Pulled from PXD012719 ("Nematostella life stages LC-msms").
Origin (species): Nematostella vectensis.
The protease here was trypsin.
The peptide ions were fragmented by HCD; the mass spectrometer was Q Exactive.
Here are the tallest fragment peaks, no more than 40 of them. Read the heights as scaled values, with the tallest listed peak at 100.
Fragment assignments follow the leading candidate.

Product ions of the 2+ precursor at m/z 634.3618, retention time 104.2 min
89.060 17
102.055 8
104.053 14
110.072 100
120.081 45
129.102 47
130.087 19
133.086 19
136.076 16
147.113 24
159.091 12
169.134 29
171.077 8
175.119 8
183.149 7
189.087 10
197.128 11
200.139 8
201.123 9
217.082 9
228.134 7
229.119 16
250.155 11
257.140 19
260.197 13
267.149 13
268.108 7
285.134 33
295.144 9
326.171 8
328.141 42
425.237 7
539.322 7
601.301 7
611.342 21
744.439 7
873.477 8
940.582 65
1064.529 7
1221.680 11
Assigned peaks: y1 147.113; y2 260.197; y9 940.582; y10^2 539.322; b2 328.141; y1-18 129.102; y1-17 130.087; int(NL-28) 200.139; int(NL) 228.134; imm(H) 110.072; imm(F) 120.081
Suggested sequence: [Carbamyl]-FHPSVNLGILK
P(correct): 40%
Also possible: something unlisted 60%